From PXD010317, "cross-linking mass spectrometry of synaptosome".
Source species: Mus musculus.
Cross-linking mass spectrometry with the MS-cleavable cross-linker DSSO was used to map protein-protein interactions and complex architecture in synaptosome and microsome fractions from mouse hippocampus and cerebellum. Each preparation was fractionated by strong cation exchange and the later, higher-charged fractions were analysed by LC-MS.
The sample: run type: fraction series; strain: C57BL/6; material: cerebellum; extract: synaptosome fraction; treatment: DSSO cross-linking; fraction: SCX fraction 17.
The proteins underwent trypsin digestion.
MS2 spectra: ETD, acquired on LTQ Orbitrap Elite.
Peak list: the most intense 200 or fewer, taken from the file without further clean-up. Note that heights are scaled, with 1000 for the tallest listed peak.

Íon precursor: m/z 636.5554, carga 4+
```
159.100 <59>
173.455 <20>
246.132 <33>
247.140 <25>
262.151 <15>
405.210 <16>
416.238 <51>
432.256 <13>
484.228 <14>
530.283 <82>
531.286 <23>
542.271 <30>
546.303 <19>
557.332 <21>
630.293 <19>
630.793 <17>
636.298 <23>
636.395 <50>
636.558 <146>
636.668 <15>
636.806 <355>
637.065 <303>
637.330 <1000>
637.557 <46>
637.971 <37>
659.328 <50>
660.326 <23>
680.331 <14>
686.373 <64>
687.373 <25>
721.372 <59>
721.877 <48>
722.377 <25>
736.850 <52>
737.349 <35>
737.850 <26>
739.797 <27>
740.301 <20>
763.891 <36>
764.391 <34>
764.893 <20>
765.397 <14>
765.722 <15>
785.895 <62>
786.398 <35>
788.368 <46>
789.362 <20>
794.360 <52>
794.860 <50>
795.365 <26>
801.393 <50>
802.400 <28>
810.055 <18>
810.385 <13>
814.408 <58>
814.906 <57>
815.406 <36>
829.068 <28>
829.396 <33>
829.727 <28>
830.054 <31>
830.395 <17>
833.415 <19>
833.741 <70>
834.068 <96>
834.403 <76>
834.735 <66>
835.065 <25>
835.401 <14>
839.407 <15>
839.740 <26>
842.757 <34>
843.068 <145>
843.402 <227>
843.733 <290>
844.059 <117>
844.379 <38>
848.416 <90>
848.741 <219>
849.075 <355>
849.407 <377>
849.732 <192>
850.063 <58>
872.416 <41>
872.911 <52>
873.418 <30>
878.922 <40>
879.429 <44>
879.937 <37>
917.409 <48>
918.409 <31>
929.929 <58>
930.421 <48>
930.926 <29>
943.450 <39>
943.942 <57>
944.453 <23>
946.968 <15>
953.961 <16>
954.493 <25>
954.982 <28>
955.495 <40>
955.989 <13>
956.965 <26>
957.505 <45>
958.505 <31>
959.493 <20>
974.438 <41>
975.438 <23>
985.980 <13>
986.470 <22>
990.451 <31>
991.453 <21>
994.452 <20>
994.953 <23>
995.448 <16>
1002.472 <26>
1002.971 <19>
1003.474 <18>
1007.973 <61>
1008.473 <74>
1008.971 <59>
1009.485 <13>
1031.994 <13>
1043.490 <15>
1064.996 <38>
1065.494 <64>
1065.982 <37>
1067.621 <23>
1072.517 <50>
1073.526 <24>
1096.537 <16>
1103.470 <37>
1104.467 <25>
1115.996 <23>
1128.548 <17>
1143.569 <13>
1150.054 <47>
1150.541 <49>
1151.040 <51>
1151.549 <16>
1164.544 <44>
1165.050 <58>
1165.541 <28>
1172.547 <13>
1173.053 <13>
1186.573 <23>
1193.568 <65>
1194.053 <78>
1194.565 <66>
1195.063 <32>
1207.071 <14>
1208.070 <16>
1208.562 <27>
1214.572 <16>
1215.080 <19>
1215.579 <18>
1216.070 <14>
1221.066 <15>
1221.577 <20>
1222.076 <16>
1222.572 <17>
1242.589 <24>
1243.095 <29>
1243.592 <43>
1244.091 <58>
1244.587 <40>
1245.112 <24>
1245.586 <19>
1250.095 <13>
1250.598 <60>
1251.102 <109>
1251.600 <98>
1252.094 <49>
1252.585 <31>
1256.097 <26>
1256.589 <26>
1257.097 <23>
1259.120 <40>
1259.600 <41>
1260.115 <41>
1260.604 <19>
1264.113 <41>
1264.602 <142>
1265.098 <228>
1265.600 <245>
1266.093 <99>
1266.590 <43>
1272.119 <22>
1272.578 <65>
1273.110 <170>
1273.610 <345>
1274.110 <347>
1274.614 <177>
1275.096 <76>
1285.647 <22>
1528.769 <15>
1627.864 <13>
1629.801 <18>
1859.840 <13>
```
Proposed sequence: SLLPEEDRDNVREGEEENLGSR
Est. probability: 0.99
Mods: none
Chemical formula: C102H167N33O43
Monoisotopic mass: 2542.1896 Da
Error: +1.2 ppm
Share of listed intensity explained: 26%
Bonds covered: 16 of 21
Protein: FHF complex subunit HOOK-interacting protein 1B (Fhip1b, Q3U2I3)
Organism: Mus musculus
Observed mass: 2542.192 Da
Order not fixed by the main ion series: S1-E5, L19-G20
Explained peaks:
636.81	precursor++++ M+1
636.56	precursor++++
530.28	z5
1008.47	c17++ M+1
1193.57	c21++
686.37	c6
1065.49	c18++ M+1
785.90	c13++
1007.97	c17++
159.10	z1
721.37	c12++
1008.97	c17++ M+2
814.41	c14++
929.93	z16++
814.91	c14++ M+1
794.36	z14++
872.91	z15++ M+1
736.85	z13++
416.24	z4
1072.52	c9
659.33	z6
794.86	z14++ M+1
801.39	c7
917.41	z8
721.88	c12++ M+1
1150.05	c20++
788.37	z7
957.51	c8
879.43	c15++ M+1
872.42	z15++
974.44	z9
878.92	c15++
943.45	c16++
1065.00	c18++
1103.47	z10
879.94	c15++ M+2
815.41	c14++ M+2
737.35	z13++ M+1
786.40	c13++ M+1
246.13	z2
958.51	c8 M+1
990.45	y9
918.41	z8 M+1
873.42	z15++ M+2
802.40	c7 M+1
737.85	z13++ M+2
795.37	z14++ M+2
722.38	c12++ M+2
1104.47	z10 M+1
687.37	c6 M+1
247.14	z2+H
1073.53	c9 M+1
975.44	z9+H
660.33	z6 M+1
994.95	z17++ M+1
1186.57	c10
531.29	z5 M+1
1285.65	c11
557.33	c5
991.45	y9 M+1
994.45	z17++
546.30	y5
630.29	z11++
630.79	z11++ M+1
995.45	z17++ M+2
262.15	y2
432.26	y4